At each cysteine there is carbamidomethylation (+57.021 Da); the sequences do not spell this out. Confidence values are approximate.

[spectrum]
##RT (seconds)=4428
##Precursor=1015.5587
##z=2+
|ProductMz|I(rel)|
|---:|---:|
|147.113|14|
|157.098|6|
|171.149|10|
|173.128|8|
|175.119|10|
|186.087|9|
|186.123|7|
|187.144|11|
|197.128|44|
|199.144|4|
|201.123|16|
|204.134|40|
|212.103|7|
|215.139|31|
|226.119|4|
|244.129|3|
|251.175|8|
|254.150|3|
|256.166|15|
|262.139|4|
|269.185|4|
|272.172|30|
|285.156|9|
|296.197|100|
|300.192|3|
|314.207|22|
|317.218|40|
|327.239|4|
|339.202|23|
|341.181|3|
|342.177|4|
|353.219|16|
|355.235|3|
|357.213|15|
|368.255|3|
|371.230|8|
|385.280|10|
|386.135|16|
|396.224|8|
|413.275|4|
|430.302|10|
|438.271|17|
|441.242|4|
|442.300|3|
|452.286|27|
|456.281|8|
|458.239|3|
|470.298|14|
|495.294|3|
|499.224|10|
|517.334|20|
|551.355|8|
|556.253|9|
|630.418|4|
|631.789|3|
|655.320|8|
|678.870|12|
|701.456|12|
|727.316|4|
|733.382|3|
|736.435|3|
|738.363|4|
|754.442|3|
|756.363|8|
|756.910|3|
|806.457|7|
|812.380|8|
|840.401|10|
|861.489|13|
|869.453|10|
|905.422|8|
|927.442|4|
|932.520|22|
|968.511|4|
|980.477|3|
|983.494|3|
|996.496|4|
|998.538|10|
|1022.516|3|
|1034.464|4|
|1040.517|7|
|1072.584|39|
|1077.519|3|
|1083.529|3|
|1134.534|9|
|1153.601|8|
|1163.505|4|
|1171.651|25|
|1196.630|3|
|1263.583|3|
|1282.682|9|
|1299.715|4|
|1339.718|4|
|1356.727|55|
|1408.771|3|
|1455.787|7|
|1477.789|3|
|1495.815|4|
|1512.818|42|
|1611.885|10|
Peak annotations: none made
Proposed peptides: not identified
Observed mass: 2029.103 Da

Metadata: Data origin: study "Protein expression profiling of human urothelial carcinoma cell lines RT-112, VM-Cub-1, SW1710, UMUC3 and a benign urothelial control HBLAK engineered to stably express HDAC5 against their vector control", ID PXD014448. The sample was sourced from Homo sapiens. Sample details: strain: UM-UC-3; material: cultured cells; genotype: HDAC5 overexpression (lentiviral); health: urothelial carcinoma; medium: DMEM GlutaMAX with 10% fetal calf serum. Digestion was done with trypsin. The spectra come from Q Exactive, and fragmentation was by HCD.